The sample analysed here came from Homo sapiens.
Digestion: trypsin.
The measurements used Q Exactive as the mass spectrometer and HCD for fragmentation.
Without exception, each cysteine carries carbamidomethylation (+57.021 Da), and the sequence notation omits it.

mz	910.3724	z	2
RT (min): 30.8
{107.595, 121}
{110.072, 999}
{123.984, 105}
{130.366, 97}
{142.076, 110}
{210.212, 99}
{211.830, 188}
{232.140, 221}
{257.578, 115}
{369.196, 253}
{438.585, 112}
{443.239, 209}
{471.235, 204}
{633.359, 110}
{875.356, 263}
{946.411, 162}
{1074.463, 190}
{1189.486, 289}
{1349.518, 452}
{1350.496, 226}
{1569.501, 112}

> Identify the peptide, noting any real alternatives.
YGIHCDQACSCVHGR (0.99)

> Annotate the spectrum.
110.072: H immonium | 232.140: y2 | 369.196: y3 | 443.239: a4 | 471.235: b4 | 875.356: y7 | 946.411: y8 | 1074.463: y9 | 1189.486: y10 | 1349.518: y11